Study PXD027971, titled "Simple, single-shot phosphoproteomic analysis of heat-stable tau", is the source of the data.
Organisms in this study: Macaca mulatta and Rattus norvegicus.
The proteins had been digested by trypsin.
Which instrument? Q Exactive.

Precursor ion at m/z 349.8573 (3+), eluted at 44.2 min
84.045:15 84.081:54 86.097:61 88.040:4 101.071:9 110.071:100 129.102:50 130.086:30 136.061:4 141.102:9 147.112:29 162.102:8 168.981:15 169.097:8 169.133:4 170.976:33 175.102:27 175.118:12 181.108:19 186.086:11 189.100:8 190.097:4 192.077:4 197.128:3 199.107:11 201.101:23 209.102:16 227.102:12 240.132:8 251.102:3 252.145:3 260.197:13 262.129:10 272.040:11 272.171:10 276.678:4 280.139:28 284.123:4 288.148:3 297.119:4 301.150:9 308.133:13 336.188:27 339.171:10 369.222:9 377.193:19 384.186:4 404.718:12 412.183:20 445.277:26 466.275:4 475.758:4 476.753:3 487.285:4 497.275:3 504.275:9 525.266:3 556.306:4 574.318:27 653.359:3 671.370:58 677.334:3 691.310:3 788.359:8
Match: PAAHPEGQLK - 0.99
PTMs: none
Formula: C46H74N14O14
Matched intensity: 73%
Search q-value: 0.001
Fragment matches:
- 84.05: imm E-18
- 84.08: imm K-17
- 86.10: imm L/I
- 101.07: imm Q
- 110.07: imm H
- 129.10: y1-18
- 130.09: y1-17
- 141.10: a2
- 147.11: y1
- 169.10: b2
- 181.11: internal AH-28
- 186.09: internal GQ
- 189.10: b4^2
- 199.11: internal PE-28
- 209.10: internal AH
- 227.10: internal PE
- 240.13: b3
- 260.20: y2
- 280.14: internal AAH
- 284.12: internal PEG
- 336.19: y6^2
- 377.19: b4
- 404.72: y7^2
- 412.18: internal PEGQ
- 445.28: y4
- 475.76: y9^2
- 525.27: internal PEGQL
- 556.31: y5-18
- 574.32: y5
- 653.36: y6-18
- 671.37: y6
- 788.36: b8